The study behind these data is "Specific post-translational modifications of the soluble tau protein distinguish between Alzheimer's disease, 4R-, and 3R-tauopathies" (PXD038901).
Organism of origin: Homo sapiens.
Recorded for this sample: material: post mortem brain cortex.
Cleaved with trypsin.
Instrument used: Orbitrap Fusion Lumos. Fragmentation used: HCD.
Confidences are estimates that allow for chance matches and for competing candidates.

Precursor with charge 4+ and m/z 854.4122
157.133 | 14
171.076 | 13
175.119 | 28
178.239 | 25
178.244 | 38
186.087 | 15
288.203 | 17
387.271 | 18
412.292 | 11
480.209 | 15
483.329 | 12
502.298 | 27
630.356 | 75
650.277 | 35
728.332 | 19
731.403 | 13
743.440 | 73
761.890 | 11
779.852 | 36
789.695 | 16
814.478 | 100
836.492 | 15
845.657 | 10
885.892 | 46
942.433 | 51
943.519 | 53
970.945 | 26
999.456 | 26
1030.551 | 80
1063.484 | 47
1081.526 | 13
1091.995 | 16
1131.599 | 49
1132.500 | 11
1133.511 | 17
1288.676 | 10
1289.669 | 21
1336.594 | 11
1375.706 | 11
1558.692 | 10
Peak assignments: 175.119 [y1], 288.203 [y2], 387.271 [y3], 502.298 [y4], 630.356 [y5], 743.440 [y6], 814.478 [y7], 943.519 [y8], 1030.551 [y9], 1131.599 [y10], 1289.669 [y12], 412.292 [b4], 483.329 [b5], 1558.692 [b14], 779.852 [b14 2+], 885.892 [b16 2+], 942.433 [b17 2+], 970.945 [b18 2+], 999.456 [b19 2+], 1063.484 [b20 2+], 1091.995 [b21 2+], 728.332 [b21 3+], 1336.594 [b26 2+], 1133.511 [b22-H2O 2+], 186.087 [internal-GQ]
Suggested sequence: KAVLASM[Oxidation]DNENMHTPDIGGQGTTSEAIQDVIR
Reliability: 50%
Could also be: KAVLASMDNENM[Oxidation]HTPDIGGQGTTSEAIQDVIR (45%)
The peaks do not settle the modification site.
Organism: Homo sapiens | Neutral mass: 3413.620 Da